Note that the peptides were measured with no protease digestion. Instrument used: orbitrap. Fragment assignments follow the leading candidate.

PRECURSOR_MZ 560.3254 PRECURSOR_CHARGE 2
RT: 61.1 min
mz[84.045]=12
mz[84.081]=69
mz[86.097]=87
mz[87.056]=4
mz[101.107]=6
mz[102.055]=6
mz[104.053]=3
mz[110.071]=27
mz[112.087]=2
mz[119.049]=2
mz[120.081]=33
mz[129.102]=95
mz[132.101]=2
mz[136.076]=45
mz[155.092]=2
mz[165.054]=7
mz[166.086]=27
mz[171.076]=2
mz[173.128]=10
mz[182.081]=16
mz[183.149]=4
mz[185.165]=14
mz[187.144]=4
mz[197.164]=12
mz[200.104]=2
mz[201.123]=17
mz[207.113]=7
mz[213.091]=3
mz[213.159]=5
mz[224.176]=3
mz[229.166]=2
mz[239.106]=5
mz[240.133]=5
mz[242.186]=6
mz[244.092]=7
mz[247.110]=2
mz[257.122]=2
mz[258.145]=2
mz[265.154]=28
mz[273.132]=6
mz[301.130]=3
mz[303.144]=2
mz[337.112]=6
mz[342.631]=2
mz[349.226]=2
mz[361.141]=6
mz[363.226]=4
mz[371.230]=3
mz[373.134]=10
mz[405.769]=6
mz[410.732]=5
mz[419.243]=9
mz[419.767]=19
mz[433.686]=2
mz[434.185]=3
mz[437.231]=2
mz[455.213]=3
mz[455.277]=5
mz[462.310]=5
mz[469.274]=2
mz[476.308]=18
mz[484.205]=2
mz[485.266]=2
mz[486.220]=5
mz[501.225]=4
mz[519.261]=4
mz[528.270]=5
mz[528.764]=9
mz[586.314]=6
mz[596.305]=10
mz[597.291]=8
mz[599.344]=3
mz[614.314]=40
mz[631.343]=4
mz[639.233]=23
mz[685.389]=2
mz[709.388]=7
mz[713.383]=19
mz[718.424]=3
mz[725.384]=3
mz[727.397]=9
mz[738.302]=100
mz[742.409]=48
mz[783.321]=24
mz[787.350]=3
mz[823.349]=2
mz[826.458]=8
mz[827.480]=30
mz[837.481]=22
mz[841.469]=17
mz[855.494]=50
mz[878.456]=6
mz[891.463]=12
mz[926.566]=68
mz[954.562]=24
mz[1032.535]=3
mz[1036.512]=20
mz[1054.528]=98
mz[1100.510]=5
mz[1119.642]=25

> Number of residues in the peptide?
It contains 9 residues.

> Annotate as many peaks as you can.
166.086 -> y1, 265.154 -> y2, 878.456 -> y7, 242.186 -> b2, 485.266 -> b4, 614.314 -> b5, 742.409 -> b6, 855.494 -> b7, 954.562 -> b8, 224.176 -> b2-H2O, 596.305 -> b5-H2O, 597.291 -> b5-NH3, 725.384 -> b6-NH3, 837.481 -> b7-H2O, 419.243 -> b7-H2O++, 469.274 -> b8-NH3++, 101.107 -> a1, 926.566 -> a8, 1119.642 -> precursor, 371.230 -> int(EKI), 373.134 -> int(NEE), 486.220 -> int(INEE), 84.045 -> imm. E-H2O, 84.081 -> imm. K-NH3, 86.097 -> imm. L/I, 87.056 -> imm. N, 102.055 -> imm. E, 120.081 -> imm. F

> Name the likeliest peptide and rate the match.
1. KINEEKIVF (prob. 0.99)